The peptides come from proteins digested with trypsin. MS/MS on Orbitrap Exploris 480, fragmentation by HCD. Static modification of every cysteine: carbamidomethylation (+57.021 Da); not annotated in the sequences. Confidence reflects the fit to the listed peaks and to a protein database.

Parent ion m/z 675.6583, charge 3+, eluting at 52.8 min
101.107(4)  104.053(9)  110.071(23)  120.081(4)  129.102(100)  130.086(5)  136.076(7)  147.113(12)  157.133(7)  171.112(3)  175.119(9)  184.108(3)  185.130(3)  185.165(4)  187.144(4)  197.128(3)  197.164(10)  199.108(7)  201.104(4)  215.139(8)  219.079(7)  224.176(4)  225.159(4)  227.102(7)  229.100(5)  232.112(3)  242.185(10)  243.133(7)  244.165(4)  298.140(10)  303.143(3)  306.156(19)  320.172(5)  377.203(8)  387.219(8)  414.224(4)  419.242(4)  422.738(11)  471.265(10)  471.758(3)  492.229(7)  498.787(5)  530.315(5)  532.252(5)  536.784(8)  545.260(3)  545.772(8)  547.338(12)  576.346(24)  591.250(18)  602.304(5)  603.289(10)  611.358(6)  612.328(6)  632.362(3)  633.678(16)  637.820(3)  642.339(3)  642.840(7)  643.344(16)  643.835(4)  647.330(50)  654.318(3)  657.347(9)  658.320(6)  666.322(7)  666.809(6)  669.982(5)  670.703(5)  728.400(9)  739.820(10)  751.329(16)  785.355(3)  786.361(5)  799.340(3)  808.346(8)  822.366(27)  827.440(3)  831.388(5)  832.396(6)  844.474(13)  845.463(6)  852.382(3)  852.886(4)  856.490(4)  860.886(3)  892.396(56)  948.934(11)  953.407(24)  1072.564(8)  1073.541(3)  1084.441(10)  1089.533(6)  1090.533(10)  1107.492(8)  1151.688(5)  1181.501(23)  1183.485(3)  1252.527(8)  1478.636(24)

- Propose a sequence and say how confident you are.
  1. KLPAHPEAPMMACVDTEK (very high, 99%)

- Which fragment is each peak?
  a1 at 101.107, Imm-M at 104.053, Imm-H at 110.071, y1-H2O at 129.102, y1-NH3 at 130.086, y1 at 147.113, b4-NH3^2 at 197.128, int PE-CO at 199.108, int PM-CO at 201.104, b2-H2O at 224.176, b2-NH3 at 225.159, int PE at 227.102, int PM at 229.100, b2 at 242.185, int PEA at 298.140, int PAH at 306.156, y3 at 377.203, b7^2 at 387.219, b8-NH3^2 at 414.224, int LPAH at 419.242, b8^2 at 422.738, b9^2 at 471.265, y4 at 492.229, b5-NH3 at 530.315, int PAHPE at 532.252, b10^2 at 536.784, b5 at 547.338, y10^2 at 591.250, b11^2 at 602.304, int PAHPEA at 603.289, b12^2 at 637.820, parent-NH3^3 at 669.982, y13^2 at 739.820, y6 at 751.329, y14-H2O^2 at 799.340, y14^2 at 808.346, y7 at 822.366, b8-NH3 at 827.440, b8 at 844.474, y16^2 at 892.396, y17^2 at 948.934, y8 at 953.407, b10 at 1072.564, y9 at 1084.441, y10 at 1181.501, y11 at 1252.527, y13 at 1478.636

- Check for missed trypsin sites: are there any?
  The chain stayed uncut after K1, which makes 1.

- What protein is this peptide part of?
  Alanine--tRNA ligase (alaS, A0AAQ0LNU2, Bacteroides intestinalis), residues 538 to 555.

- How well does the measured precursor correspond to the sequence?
  Theory gives m/z 675.6583; the error is then +0.1 ppm.

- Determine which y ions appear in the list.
  y1, y3, y4, y6, y7, y8, y9, y10, y11, y13, y14, y16 and y17.